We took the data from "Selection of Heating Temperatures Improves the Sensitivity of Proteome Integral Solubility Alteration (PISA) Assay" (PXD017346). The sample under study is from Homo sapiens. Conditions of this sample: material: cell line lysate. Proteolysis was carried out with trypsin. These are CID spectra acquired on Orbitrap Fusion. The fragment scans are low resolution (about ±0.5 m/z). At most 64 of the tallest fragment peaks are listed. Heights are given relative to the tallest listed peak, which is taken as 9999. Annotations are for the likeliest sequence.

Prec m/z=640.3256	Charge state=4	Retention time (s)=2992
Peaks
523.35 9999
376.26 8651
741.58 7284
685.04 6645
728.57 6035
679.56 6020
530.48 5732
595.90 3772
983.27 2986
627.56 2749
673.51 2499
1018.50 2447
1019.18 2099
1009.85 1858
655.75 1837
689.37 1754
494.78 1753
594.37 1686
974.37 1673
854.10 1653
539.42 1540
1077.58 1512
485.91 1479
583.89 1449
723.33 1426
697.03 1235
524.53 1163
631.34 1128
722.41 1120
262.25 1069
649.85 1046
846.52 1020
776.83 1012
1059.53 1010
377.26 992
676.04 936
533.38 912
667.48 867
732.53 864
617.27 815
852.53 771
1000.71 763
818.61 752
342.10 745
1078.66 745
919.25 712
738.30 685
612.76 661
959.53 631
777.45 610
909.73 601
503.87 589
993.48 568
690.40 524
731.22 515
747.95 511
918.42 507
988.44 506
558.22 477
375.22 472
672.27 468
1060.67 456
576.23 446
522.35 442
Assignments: 376.26: y1; 523.35: y2; 262.25: y2 2+; 594.37: y3; 723.33: y4; 852.53: y5; 533.38: y7 2+; 583.89: y8 2+; 627.56: y9 2+; 685.04: y10 2+; 741.58: y11 2+; 776.83: y12 2+; 342.10: b3; 576.23: b5; 689.37: b6; 1077.58: b10; 539.42: b10 2+; 595.90: b11 2+; 697.03: b13 2+; 854.10: b16 2+; 918.42: b17 2+; 1018.50: b19 2+; 676.04: y10-H2O 2+; 732.53: y11-H2O 2+; 558.22: b5-H2O; 672.27: b6-NH3; 988.44: b9-H2O; 1059.53: b10-H2O; 530.48: b10-H2O 2+; 983.27: b18 2+ or y16-H2O 2+; 377.26: y1 13C; 524.53: y2 13C; 690.40: b6 13C; 1060.67: b10-H2O 13C; 1078.66: b10 13C
Best candidate: NNLSFIETSALDSTNVEEAFK[+229.1629] [0.99]
Modifications: a TMT 6/10/11-plex tag on K21; Chemical formula: C109[13C]4H177N26[15N]O40; Theoretical neutral mass: 2557.2751 Da; Precursor mass error: -0.7 ppm; Share of listed intensity explained: 66%; Bond coverage: 14 of 20; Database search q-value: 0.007; Taxon: Homo sapiens; Residues the ladder does not order: N1-L3, S4-F5, E7-S9, N15-V16